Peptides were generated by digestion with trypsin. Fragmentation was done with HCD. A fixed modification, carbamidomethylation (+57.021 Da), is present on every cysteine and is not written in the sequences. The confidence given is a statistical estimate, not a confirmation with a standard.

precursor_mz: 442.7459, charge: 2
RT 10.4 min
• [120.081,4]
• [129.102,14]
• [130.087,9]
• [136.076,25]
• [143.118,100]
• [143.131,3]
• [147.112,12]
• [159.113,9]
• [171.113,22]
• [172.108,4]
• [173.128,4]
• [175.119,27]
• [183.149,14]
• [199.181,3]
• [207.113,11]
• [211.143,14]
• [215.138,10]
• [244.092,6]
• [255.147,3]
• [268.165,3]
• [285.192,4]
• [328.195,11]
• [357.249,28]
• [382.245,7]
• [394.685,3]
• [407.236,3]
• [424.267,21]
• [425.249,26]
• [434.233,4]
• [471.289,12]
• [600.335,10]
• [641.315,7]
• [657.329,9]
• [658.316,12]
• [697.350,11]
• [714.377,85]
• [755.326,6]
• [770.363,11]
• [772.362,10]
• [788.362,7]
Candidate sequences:
1) AVNENPLK (confidence 0.99)
Chemical formula: C38H65N11O13
Calculated mass: 883.4763 Da
Mass error: +1.0 ppm
Share of listed intensity explained: 59%
Bonds covered: 5 of 7
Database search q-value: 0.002
Precursor neutral mass: 883.477 Da
Order not fixed by the main ion series: A1-V2, P6-L7
Fragment ions: 147.112 = y1, 357.249 = y3, 471.289 = y4, 600.335 = y5, 714.377 = y6, 171.113 = b2, 129.102 = y1-H2O, 130.087 = y1-NH3, 697.350 = y6-NH3, 143.118 = a2, 434.233 = precursor-NH3²⁺, 183.149 = internal PL-CO, 211.143 = internal PL, 244.092 = internal NE